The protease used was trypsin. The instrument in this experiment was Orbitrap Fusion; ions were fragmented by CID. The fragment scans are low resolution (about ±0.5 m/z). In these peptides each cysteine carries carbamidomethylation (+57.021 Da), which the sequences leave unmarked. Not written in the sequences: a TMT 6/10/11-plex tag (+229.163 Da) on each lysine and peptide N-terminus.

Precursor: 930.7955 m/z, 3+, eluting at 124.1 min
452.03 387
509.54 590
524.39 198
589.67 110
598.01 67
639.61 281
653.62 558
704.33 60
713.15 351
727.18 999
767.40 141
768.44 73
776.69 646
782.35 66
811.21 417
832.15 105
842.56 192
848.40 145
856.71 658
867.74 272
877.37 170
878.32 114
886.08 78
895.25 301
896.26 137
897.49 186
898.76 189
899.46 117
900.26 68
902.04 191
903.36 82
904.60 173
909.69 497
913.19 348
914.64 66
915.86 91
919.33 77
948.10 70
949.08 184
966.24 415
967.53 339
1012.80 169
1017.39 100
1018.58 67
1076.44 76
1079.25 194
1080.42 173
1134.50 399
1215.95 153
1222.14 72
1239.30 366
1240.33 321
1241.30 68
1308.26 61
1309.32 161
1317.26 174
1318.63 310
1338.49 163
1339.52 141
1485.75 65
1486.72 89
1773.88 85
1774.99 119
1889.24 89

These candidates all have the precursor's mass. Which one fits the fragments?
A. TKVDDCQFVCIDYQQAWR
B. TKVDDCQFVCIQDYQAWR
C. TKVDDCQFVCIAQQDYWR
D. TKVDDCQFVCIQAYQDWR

Candidate C, TKVDDCQFVCIAQQDYWR.

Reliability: 0.99
Fragment annotation: y6 = 895.25, y7 = 966.24, y8 = 1079.25, y9 = 1239.30, y10 = 1338.49, y11 = 1485.75, b4++ = 452.03, b5 = 1017.39, b5++ = 509.54, b6++ = 589.67, b7++ = 653.62, b8++ = 727.18, b9++ = 776.69, b10++ = 856.71, b11++ = 913.19, b13++ = 1012.80, b14++ = 1076.44, b15++ = 1134.50, b16++ = 1215.95, y6-H2O = 877.37, b9-H2O++ or y5 = 767.40, y6-H2O M+1 = 878.32, y6 M+1 = 896.26, b5 M+1 = 1018.58, y9 M+1 = 1240.33, y10 M+1 = 1339.52